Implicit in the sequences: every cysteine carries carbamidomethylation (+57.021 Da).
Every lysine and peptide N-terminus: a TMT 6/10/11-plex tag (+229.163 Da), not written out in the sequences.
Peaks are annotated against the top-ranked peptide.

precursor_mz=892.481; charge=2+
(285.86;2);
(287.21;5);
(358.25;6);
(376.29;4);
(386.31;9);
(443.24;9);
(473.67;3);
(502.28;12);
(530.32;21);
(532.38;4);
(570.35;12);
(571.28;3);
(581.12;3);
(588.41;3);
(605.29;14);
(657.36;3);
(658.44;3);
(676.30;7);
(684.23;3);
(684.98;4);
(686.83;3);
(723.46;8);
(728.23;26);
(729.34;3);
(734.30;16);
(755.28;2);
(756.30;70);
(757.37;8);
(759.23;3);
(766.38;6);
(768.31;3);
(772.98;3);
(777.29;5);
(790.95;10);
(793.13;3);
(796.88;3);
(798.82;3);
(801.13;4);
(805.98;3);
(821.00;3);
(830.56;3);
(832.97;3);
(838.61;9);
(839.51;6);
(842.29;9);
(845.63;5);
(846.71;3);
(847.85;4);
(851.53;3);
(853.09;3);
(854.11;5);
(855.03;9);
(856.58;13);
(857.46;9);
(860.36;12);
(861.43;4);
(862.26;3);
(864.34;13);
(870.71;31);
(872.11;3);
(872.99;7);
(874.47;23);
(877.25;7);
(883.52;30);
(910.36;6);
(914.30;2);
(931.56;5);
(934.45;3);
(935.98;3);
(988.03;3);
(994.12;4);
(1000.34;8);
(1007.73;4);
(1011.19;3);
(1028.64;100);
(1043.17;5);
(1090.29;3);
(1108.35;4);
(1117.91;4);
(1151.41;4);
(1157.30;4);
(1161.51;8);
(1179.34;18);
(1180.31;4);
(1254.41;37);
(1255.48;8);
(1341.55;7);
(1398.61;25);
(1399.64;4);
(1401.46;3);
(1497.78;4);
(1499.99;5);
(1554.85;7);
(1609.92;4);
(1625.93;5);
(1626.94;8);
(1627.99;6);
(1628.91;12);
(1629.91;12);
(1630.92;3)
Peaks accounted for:
605.29,y5
676.30,y6
777.29,y7
874.47,y8
931.56,y9
1028.64,y10
1254.41,y12
1341.55,y13
1398.61,y14
1497.78,y15
287.21,b1
386.31,b2
443.24,b3
530.32,b4
756.30,b6
910.36,b8
1179.34,b11
1609.92,b15
570.35,y11-H2O++
1161.51,b11-H2O
358.25,a2
502.28,a4
728.23,a6
883.52,parent-H2O++
757.37,b6 isotope
1180.31,b11 isotope
1255.48,y12 isotope
1399.64,y14 isotope
Proposed peptide: GVGSPEPGPTAPYLGR
Match confidence: very strong, 99%
Competing matches: none
Modifications: only the fixed ones | Chemical formula: C77[13C]4H127N20[15N]O24 | Source protein: Palmitoyltransferase ZDHHC5 (ZDHHC5, Q9C0B5) | Protein positions: 618-633 | Taxon: Homo sapiens | Order taken from the database: P5-E6, P12-G15

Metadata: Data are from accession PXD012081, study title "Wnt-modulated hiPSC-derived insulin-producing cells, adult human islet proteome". Source species: Homo sapiens. Sample details: run type: fraction series; material: hiPSC-derived pancreatic endocrine cells and adult pancreatic islets (mixed in TMT pool); extract: basic pH reversed-phase peptide fraction. The protein sample was treated with trypsin for digestion. Spectra were recorded on Orbitrap Fusion using CID fragmentation. Fragment masses are of low resolution, good to about 0.5 m/z.